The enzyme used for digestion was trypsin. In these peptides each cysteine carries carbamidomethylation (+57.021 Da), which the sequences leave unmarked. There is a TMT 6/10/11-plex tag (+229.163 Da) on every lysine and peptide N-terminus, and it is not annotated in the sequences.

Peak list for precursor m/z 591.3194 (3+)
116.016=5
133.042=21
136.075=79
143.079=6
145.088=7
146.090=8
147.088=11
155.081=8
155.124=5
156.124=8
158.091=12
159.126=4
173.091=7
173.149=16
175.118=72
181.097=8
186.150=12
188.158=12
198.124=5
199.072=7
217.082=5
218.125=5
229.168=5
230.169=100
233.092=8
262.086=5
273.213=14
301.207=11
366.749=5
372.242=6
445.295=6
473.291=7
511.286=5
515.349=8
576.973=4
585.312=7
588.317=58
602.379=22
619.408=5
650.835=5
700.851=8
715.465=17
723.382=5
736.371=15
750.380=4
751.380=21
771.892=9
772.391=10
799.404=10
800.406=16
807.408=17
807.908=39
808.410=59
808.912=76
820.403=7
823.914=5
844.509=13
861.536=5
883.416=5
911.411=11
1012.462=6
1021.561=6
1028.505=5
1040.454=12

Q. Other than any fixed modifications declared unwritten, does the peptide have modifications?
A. No modification to report.

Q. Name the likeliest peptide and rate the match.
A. AATDYCELSKR
Assignment confidence: confident, 99%

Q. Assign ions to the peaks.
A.
175.118  y1
619.408  y3
366.749  y4++
861.536  y5
1021.561  y6
511.286  y6++
700.851  y9++
736.371  y10++
301.207  b1
372.242  b2
473.291  b3
588.317  b4
751.380  b5
911.411  b6
1040.454  b7
158.091  y1-NH3
515.349  y2-NH3
602.379  y3-NH3
715.465  y4-NH3
844.509  y5-NH3
273.213  a1
445.295  a3
723.382  a5
883.416  a6
1012.462  a7
585.312  precursor-H2O+++
155.081  int. AT-H2O
173.091  int. AT
199.072  int. TD-H2O
217.082  int. TD
133.042  imm C(cam)
136.075  imm Y
230.169  whole tag

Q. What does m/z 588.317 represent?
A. For m/z 588.317, the assignment is b4: the first 4 residues (AATD), charge 1+.

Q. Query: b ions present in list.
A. b1, b2, b3, b4, b5, b6 and b7.

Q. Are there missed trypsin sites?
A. Yes: after K10 (1 in all).